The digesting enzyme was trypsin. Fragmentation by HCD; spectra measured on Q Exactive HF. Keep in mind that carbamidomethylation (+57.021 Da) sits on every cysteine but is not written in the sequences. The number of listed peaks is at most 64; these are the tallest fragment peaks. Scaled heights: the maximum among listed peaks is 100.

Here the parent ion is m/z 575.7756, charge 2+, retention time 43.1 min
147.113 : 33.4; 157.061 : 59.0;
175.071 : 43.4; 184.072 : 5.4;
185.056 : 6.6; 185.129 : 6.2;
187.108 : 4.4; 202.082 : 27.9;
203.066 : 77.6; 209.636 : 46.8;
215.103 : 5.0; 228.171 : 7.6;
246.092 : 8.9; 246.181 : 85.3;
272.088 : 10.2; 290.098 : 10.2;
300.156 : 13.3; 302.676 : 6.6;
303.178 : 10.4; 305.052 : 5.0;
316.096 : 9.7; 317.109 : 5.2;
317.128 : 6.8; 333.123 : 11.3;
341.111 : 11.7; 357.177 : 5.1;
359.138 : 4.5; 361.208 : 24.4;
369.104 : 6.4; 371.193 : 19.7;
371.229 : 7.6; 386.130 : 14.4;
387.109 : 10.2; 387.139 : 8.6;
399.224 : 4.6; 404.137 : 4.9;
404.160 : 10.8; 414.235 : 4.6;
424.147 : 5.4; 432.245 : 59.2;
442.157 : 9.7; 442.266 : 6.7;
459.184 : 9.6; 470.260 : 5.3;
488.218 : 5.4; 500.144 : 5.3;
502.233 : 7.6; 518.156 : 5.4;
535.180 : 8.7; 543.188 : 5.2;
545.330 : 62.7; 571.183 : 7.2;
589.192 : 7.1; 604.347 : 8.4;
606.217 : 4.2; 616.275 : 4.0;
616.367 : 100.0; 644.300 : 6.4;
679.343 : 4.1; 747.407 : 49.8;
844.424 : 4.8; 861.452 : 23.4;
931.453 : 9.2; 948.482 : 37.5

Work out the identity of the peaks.
616.367 y6 | 246.181 y2 | 203.066 b2 | 545.330 y5 | 432.245 y4 | 747.407 y7 | 175.071 a2 | 948.482 y9 | 147.113 y1 | 202.082 SN internal | 361.208 y3 | 861.452 y8 | 371.193 AIAD internal | 386.130 b4-H2O | 300.156 IAD internal | 333.123 SNM internal | 404.160 SNMA internal | 272.088 b3-H2O | 290.098 b3 | 931.453 y9-NH3 | 246.092 NM internal | 535.180 b5 | 228.171 y2-H2O | 589.192 b6-NH3 | 317.128 NMA internal | 185.056 b2-H2O | 185.129 AI internal | 184.072 SN-H2O internal | 518.156 b5-NH3 | 317.109 DSN internal | 215.103 DV internal | 404.137 b4 | 844.424 y8-NH3 | 414.235 y4-H2O | 399.224 IADV internal | 187.108 DV-CO internal | 606.217 b6

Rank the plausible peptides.
SDSNMAIADVK (almost certain, 99%)

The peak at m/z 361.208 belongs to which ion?
The ion y3 accounts for m/z 361.208: the last 3 residues (DVK), charge 1+.